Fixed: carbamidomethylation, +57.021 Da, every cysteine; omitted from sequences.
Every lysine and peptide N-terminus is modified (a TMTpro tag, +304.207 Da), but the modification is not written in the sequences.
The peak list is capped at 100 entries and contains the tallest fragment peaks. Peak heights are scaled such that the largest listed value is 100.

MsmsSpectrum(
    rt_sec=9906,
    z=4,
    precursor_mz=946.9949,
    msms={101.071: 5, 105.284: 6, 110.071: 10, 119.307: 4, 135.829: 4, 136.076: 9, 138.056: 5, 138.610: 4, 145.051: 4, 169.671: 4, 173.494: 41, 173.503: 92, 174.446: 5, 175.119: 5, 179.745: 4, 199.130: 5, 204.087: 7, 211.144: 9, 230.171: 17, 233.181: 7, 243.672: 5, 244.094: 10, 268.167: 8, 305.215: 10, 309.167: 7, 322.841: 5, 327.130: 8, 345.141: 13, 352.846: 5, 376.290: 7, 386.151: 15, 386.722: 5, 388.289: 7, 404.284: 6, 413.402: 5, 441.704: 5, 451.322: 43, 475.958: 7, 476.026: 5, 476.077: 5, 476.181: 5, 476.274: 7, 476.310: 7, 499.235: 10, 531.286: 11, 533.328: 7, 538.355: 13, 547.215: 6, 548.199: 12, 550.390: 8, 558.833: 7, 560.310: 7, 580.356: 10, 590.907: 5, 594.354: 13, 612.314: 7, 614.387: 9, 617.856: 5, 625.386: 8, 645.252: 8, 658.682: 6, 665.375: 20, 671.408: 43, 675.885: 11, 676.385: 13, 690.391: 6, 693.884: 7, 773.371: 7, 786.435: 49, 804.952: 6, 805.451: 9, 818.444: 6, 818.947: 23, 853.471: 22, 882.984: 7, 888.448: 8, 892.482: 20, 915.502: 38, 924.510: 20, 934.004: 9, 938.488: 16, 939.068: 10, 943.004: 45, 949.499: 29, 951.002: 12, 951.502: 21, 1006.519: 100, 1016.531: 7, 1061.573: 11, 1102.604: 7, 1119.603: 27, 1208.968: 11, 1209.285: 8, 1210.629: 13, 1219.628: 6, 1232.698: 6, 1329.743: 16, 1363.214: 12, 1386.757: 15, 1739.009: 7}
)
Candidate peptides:
  KYESAYGTQFTPCQLLLDHANNSSK [90%]
Modified residues: only the fixed ones; Elemental formula: C149[13C]21H265N37[15N]6O51S; Theoretical neutral mass: 3783.9712 Da; Error: -5.5 ppm; Explained intensity: 28%; Backbone bonds with an ion: 12 of 24; Source protein: Trifunctional enzyme subunit alpha, mitochondrial (Hadha, Q8BMS1); Protein positions: 735-759; Protein's organism: Mus musculus; Residues the ladder does not order: K1-S4, G7-Q9, P12-D18
Ions assigned:
y1: 451.322
y2: 538.355
y3: 625.386
y5: 853.471
y6: 924.510
y7: 1061.573
y7(2+): 531.286
y14(2+): 951.002
b4(2+): 558.833
b5(2+): 594.354
b6(2+): 675.885
b9(2+): 818.947
b10(2+): 892.482
b11(2+): 943.004
b11-H2O(2+): 934.004
int PCQ: 386.151
int PCQL: 499.235
imm Q: 101.071
imm H: 110.071
imm Y: 136.076
cleaved tag: 305.215
b6(2+) iso1: 676.385
y14(2+) iso1: 951.502

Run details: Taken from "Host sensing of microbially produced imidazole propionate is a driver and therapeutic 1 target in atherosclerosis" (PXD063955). Origin (species): Mus musculus. The protease here was trypsin. MS2 spectra: HCD, acquired on Orbitrap Fusion.